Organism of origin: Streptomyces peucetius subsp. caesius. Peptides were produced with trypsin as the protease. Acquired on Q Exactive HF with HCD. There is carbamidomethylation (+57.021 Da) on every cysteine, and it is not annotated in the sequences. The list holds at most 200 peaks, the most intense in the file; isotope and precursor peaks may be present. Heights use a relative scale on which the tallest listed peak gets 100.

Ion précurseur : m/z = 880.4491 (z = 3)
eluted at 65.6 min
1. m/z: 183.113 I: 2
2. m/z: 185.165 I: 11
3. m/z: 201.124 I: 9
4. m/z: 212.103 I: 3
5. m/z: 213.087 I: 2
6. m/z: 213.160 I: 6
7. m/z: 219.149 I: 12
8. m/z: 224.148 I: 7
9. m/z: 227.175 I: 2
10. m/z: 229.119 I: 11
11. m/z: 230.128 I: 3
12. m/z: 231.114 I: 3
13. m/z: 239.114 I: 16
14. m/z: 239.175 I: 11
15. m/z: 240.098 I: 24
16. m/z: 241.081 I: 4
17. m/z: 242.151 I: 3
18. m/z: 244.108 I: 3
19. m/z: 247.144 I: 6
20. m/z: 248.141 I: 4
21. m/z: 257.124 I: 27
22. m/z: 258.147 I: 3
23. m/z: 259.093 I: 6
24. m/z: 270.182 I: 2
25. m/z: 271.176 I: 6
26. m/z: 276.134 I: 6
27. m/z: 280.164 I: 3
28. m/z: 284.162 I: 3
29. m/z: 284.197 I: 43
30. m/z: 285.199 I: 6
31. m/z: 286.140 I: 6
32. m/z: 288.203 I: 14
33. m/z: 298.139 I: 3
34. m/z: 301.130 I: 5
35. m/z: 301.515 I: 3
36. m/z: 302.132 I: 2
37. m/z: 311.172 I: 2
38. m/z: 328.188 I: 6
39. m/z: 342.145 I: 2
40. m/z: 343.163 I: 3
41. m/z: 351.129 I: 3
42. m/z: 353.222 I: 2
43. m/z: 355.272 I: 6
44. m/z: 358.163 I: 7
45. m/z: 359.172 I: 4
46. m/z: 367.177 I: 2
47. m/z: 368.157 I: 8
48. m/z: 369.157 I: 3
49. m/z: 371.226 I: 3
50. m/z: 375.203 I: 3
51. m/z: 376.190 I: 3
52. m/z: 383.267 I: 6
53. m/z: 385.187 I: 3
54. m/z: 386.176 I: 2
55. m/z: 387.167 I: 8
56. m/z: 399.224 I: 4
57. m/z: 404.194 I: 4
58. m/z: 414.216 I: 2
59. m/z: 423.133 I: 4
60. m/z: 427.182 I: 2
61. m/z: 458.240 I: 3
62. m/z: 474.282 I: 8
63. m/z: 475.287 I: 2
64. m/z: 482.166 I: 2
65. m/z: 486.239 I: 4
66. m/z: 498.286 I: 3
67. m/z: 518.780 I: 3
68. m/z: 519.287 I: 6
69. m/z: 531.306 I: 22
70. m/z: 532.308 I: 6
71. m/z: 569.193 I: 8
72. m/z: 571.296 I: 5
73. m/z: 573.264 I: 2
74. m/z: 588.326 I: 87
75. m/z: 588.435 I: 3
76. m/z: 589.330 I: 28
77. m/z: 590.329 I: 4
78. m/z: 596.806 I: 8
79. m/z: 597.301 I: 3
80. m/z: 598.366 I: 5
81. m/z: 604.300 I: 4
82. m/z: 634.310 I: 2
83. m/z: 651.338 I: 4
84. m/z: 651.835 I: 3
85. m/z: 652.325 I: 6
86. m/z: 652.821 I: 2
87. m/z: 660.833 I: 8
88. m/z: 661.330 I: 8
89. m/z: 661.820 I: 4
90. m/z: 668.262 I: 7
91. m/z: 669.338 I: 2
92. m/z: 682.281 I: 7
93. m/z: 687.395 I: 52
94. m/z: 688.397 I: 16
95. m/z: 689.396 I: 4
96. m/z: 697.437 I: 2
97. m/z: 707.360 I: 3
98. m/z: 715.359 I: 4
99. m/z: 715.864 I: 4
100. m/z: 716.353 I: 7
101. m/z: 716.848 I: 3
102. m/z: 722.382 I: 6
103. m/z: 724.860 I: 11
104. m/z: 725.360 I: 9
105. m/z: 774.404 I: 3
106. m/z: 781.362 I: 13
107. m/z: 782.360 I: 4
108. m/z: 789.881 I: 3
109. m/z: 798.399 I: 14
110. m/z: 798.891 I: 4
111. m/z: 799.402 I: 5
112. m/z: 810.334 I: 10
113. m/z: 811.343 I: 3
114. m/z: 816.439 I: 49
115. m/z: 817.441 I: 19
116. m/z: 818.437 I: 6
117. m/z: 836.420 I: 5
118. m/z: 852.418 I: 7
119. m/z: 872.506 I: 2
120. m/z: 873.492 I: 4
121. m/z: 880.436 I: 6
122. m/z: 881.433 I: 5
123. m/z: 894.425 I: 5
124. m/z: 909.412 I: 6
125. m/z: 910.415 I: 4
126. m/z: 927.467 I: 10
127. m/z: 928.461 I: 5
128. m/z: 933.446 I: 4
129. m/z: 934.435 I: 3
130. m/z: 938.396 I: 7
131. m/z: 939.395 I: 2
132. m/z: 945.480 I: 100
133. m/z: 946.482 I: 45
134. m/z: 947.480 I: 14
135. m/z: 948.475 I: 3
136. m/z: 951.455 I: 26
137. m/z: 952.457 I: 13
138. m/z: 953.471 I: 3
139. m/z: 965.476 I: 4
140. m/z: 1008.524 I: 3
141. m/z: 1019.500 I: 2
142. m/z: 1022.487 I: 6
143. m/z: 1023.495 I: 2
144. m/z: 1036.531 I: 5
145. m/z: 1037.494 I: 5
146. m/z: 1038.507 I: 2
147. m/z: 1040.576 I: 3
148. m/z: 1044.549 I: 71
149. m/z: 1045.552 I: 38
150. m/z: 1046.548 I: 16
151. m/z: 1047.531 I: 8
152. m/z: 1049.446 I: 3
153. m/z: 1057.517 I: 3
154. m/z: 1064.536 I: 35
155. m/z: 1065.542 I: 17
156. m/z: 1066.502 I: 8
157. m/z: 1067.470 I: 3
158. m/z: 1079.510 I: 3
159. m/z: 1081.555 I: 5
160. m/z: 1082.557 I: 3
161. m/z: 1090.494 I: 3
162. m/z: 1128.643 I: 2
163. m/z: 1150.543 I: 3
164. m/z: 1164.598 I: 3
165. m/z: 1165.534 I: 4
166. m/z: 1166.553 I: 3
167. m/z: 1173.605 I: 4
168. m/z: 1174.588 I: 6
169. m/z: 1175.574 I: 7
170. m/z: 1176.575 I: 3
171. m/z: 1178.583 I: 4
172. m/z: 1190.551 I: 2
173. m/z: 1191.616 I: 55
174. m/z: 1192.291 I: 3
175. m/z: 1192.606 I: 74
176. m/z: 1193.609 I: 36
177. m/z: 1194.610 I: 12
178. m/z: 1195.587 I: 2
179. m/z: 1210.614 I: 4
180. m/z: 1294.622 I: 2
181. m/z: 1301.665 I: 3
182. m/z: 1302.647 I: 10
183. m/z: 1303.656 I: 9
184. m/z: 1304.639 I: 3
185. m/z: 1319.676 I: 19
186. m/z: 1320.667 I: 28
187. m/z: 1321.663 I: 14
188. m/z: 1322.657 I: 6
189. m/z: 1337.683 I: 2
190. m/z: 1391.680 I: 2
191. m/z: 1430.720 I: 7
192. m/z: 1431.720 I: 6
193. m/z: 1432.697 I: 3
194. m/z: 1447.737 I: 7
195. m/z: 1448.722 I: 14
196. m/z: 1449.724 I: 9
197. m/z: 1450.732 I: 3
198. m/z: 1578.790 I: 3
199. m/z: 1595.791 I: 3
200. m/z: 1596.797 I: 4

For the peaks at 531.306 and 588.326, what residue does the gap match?
The separation is 57.020, consistent with glycine (G) at residue mass 57.021.

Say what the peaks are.
185.165: internal LV-CO | 201.124: internal DL-CO | 213.160: internal LV | 219.149: internal FV-CO | 227.175: internal LL | 229.119: internal DL | 241.081: internal EE-H2O | 242.151: internal LQ | 244.108: internal GW | 247.144: internal FV | 248.141: internal QF-CO | 257.124: internal QQ | 259.093: internal EE | 271.176: y(2)-NH3 | 276.134: internal QF | 284.197: b(3) | 285.199: b(3) 13C | 286.140: internal EVG | 288.203: y(2) | 301.130: internal GGW | 302.132: internal GGW 13C | 343.163: internal NDL | 355.272: a(4) | 358.163: internal VEE | 375.203: internal QFV | 376.190: internal FVE | 383.267: b(4) | 385.187: internal QQQ | 404.194: internal QQF | 414.216: internal GGWI | 474.282: y(3) | 475.287: y(3) 13C | 482.166: internal DHND | 531.306: y(4) | 532.308: y(4) 13C | 571.296: y(5)-NH3 | 588.326: y(5) | 589.330: y(5) 13C | 590.329: y(5) 13C2 | 596.806: b(11)^2 | 651.338: y(11)-H2O^2 | 651.835: y(11)-H2O^2 13C | 652.325: b(12)-NH3^2 | 652.821: b(12)-NH3^2 13C | 660.833: b(12)^2 | 661.330: b(12)^2 13C | 687.395: y(6) | 688.397: y(6) 13C | 689.396: y(6) 13C2 | 715.359: y(12)-H2O^2 | 715.864: b(13)-H2O^2 | 716.353: b(13)-NH3^2 | 722.382: b(7) | 724.860: b(13)^2 | 725.360: b(13)^2 13C | 789.881: b(14)-NH3^2 | 798.399: b(14)^2 | 816.439: y(7) | 817.441: y(7) 13C | 836.420: b(8) | 927.467: y(8)-H2O | 933.446: b(9)-H2O | 934.435: b(9)-NH3 | 945.480: y(8) | 946.482: y(8) 13C | 947.480: y(8) 13C2 | 948.475: y(8) 13C3 | 951.455: b(9) | 952.457: b(9) 13C | 1019.500: y(17)-NH3^2 | 1044.549: y(9) | 1045.552: y(9) 13C | 1046.548: y(9) 13C2 | 1064.536: b(10) | 1065.542: b(10) 13C | 1164.598: a(11) | 1173.605: y(10)-H2O | 1174.588: b(11)-H2O | 1175.574: b(11)-NH3 | 1176.575: b(11)-NH3 13C | 1178.583: y(20)^2 | 1191.616: y(10) | 1192.606: b(11) | 1193.609: b(11) 13C | 1194.610: b(11) 13C2 | 1301.665: y(11)-H2O | 1302.647: b(12)-H2O | 1303.656: b(12)-H2O 13C | 1319.676: y(11) | 1320.667: b(12) | 1321.663: b(12) 13C | 1322.657: b(12) 13C2 | 1430.720: b(13)-H2O | 1431.720: b(13)-H2O 13C | 1447.737: y(12) | 1448.722: b(13) | 1449.724: b(13) 13C | 1450.732: b(13) 13C2 | 1595.791: b(14) | 1596.797: b(14) 13C

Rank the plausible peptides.
GLLVSDHNDLQQQFVEEVGGWIR - 99%